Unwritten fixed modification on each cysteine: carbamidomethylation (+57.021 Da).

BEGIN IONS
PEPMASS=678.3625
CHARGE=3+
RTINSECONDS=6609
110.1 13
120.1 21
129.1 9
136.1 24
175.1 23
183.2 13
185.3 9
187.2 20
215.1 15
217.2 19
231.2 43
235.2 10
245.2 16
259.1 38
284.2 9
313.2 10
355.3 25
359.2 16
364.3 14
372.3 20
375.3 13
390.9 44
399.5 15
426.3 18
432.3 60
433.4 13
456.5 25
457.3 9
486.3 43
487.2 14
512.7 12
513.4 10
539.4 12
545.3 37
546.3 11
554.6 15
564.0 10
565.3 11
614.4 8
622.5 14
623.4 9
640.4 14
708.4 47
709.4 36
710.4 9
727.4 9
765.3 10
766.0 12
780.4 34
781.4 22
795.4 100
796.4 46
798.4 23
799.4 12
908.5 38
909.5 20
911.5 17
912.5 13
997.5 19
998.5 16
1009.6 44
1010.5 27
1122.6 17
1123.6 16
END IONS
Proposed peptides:
  (+26)-TMLNPGSALLTLSYLGAER (confidence 70%)
Precursor neutral mass: 2032.066 Da
Marked peaks: 795.4 y_7 | 432.3 y_4 | 708.4 y_6 | 796.4 y_7 iso1 | 1009.6 y_9 | 486.3 b_4 | 231.2 a_2 | 259.1 b_2 | 908.5 y_8 | 545.3 y_5 | 780.4 b_8-H2O | 1010.5 y_9 iso1 | 456.5 b_9++ | 136.1 imm. Y | 175.1 y_1 | 798.4 b_8 | 372.3 b_3 | 909.5 y_8 iso1 | 911.5 b_9 | 1122.6 y_10 | 640.4 b_6 | 487.2 b_4 iso1 | 433.4 y_4 iso1 | 375.3 y_3 | 799.4 b_8 iso1 | 546.3 y_5 iso1 | 565.3 b_5-H2O | 727.4 b_7

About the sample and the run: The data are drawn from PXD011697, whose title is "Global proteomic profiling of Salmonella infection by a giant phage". Organism of origin: Salmonella phage SPN3US. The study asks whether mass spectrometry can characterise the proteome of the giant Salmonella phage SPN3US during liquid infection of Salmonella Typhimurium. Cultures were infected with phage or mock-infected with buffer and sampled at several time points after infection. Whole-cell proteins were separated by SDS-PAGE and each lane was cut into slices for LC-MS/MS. The sample: material: cells; medium: M9CA medium with glucose. The digesting enzyme was trypsin. Analysis was carried out on Orbitrap Fusion Lumos. The fragment scans are low resolution (about ±0.5 m/z).